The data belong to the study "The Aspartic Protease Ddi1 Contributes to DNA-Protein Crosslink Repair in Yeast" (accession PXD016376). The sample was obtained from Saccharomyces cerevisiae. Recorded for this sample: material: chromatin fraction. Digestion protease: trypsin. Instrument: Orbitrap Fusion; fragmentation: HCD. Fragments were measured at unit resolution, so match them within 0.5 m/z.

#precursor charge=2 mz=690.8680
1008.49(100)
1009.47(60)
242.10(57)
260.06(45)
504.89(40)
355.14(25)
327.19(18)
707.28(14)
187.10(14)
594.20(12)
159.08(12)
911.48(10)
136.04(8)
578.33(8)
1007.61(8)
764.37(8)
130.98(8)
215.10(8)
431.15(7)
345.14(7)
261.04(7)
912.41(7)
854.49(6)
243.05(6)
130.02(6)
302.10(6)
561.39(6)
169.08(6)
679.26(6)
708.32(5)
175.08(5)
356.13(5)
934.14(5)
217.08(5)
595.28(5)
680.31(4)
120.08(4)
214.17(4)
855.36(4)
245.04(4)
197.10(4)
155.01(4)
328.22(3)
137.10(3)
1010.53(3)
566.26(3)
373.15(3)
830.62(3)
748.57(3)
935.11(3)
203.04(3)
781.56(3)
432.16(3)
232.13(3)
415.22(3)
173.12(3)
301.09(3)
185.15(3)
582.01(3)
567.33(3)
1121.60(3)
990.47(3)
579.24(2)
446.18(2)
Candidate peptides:
* SATIPFGEYIFK(+8) | very high, 99%
Modifications: a heavy SILAC label on K12; Monoisotopic mass: 1379.7217 Da; Intensity explained: 69%; Source protein: Transaminated amino acid decarboxylase (ARO10, Q06408); Protein's organism: Saccharomyces cerevisiae; Observed mass: 1379.721 Da
Fragment ions:
1008.49(100) y8
1009.47(60) y8+i
242.10(57) b3-H2O
260.06(45) b3
504.89(40) y8²⁺
355.14(25) b4-H2O
327.19(18) ?
707.28(14) y5
187.10(14) ?
594.20(12) ?
159.08(12) b2
911.48(10) y7
136.04(8) Y immonium
578.33(8) y4
1007.61(8) ?
764.37(8) y6
130.98(8) a2
215.10(8) ?
431.15(7) ?
345.14(7) a4
261.04(7) ?
912.41(7) y7+i
854.49(6) ?
243.05(6) ?
130.02(6) ?
302.10(6) y2
561.39(6) ?
169.08(6) ?
679.26(6) ?
708.32(5) y5+i
175.08(5) ?
356.13(5) ?
934.14(5) ?
217.08(5) ?
595.28(5) ?
680.31(4) ?
120.08(4) F immonium
214.17(4) ?
855.36(4) ?
245.04(4) ?
197.10(4) ?
155.01(4) y1
328.22(3) ?
137.10(3) ?
1010.53(3) ?
566.26(3) ?
373.15(3) b4
830.62(3) ?
748.57(3) ?
935.11(3) ?
203.04(3) ?
781.56(3) ?
432.16(3) ?
232.13(3) a3
415.22(3) y3
173.12(3) ?
301.09(3) ?
185.15(3) ?
582.01(3) ?
567.33(3) ?
1121.60(3) y9
990.47(3) y8-H2O
579.24(2) y4+i
446.18(2) ?